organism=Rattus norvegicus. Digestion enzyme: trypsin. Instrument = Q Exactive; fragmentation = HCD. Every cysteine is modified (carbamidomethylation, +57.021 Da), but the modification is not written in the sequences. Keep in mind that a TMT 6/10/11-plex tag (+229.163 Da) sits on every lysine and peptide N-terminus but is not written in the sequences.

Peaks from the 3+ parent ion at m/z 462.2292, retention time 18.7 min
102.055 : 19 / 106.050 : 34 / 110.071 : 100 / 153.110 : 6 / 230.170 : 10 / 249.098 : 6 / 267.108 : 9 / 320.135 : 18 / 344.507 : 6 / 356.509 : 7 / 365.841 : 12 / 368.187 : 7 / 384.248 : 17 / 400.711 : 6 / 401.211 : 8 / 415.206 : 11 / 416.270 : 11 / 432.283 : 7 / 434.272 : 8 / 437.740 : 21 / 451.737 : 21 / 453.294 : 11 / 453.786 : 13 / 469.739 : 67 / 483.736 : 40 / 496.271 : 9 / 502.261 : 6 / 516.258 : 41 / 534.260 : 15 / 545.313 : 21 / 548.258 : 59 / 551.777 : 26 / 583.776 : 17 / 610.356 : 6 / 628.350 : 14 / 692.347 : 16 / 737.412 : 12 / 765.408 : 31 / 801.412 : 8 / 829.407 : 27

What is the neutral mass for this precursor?
The neutral mass is 1383.666 Da, from (m/z − 1.00728) × 3.

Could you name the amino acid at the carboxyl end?
S, that is, serine.

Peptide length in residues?
The peptide is 10 residues long.

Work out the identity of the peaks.
102.055 (imm. E), 106.050 (y1), 110.071 (imm. H), 230.170 (cleaved tag), 249.098 (int(HE-H2O)), 267.108 (int(HE)), 415.206 (b5^2), 416.270 (b2), 483.736 (b6^2), 545.313 (b3), 548.258 (b7^2), 583.776 (b8^2), 628.350 (b4-CH4SO), 692.347 (b4), 765.408 (b5-CH4SO), 801.412 (a5), 829.407 (b5)

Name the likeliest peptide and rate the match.
SVEM[Oxidation]HHEALS
How sure: secure, 99%